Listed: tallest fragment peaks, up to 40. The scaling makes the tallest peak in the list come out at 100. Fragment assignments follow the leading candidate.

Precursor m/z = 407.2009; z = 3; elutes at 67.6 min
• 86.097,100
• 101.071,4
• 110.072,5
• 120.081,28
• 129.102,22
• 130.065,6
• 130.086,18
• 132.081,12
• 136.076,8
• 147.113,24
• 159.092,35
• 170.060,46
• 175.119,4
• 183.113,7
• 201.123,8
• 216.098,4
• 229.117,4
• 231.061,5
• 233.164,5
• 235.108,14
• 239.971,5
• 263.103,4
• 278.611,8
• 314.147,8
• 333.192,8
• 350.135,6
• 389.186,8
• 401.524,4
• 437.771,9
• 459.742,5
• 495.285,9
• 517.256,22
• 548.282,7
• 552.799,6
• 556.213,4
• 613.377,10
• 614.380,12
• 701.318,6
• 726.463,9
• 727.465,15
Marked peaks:
y1 +K	147.113
y2 +W	333.192
y4 +SQ	548.282
y7^2 +RDV	459.742
y8^2 +D	517.256
y1-18	129.102
y1-17	130.086
b4-17	556.213
b4-17^2	278.611
parent-17^3	401.524
immonium Q	101.071
immonium W	159.092
Possible peptides: {"WDRDVSQWK": "99%"}
Modified residues: none
Formula: C55H78N16O16
Theoretical neutral mass: 1218.5782 Da
Matched intensity: 31%
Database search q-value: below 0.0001
Precursor neutral mass: 1218.581 Da

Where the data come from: The study covers Homo sapiens and Mus musculus. Protease for the digest: trypsin. For these measurements the instrument was Q Exactive.